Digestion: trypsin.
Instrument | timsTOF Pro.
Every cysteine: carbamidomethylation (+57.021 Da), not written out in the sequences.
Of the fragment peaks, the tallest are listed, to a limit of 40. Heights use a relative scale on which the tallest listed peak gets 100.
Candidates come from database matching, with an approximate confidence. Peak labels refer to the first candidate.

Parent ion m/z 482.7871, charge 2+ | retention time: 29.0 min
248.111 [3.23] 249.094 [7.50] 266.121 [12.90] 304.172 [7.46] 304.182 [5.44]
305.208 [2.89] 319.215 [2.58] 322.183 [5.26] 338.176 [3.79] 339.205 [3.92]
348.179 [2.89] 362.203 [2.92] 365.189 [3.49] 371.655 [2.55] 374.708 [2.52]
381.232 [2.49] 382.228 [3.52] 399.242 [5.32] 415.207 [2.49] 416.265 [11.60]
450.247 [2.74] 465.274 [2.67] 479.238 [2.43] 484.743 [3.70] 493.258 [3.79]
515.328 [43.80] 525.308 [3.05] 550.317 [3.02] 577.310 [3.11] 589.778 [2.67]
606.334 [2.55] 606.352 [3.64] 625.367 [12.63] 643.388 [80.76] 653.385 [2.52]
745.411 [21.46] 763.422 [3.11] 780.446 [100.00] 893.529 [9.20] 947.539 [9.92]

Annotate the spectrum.
y3 (416.265), y4 (515.328), y5 (643.388), y6 (780.446), y7 (893.529), b3 (322.183), b4 (450.247), y6-NH3 (763.422), b3-H2O (304.172)

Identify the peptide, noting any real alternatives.
ALHQVQLR
Match confidence: 0.99
Alternative assignments: none found

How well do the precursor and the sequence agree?
-1.8 ppm, based on a calculated m/z of 482.7880.

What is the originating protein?
Multidrug resistance efflux pump (CCNA_02174, A0A0H3CA08), residues 119 to 126.